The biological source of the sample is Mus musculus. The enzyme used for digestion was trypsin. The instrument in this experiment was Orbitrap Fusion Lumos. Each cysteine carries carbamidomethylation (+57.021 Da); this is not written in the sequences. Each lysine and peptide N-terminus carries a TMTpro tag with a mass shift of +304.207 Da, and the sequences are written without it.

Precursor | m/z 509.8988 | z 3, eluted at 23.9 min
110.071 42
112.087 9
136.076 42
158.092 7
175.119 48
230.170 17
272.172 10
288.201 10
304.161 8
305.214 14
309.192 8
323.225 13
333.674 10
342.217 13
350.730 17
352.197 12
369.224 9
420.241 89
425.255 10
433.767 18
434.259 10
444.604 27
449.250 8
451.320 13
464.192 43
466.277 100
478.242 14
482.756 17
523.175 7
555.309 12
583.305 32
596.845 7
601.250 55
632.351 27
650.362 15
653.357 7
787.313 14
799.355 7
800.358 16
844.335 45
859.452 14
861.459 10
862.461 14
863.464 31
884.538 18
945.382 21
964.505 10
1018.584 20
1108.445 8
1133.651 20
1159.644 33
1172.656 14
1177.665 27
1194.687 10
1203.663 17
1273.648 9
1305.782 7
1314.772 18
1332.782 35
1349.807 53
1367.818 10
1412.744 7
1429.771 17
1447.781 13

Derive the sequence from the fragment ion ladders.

Precursor (3+) at m/z 509.8988: neutral mass 1526.675 Da.

y ladder as read from the C-terminus, with water plus a proton (19.018) as the base:
y1 175.119: +156.101 = R
y2 304.161: +129.042 = E
y3 464.192: +160.031 = C(+57.02)
y4 601.250: +137.058 = H
y? 787.313: +186.063 = a gap, perhaps W, or A + D, or E + G
y? 844.335: +57.022 = G
y? 945.382: +101.047 = T
y? 1108.445: +163.063 = Y
Spacing between the final y ion and MH+: 419.24 = D with the terminal +304.21

Starting from a proton (1.007), the b series reads from the N-terminus:
b1 420.241: +419.234 = D with the terminal +304.21
b2 583.305: +163.064 = Y

Combined: DYTG<186.063>HCER. These steps give only the mass of each gap.

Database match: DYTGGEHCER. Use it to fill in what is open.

The gap of 186.063 is GE, calculated 186.064.
Total: 1526.674 Da calculated, 1526.675 Da from the precursor.

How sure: 99%
Identified fragments: 420.241 = b(1); 601.250 = y(4); 175.119 = y(1); 844.335 = y(7); 464.192 = y(3); 136.076 = Y immonium; 110.071 = H immonium; 583.305 = b(2); 945.382 = y(8); 305.214 = cleaved tag; 787.313 = y(6); 555.309 = a(2); 112.087 = R-17 immonium; 1108.445 = y(9); 304.161 = y(2); 158.092 = y(1)-17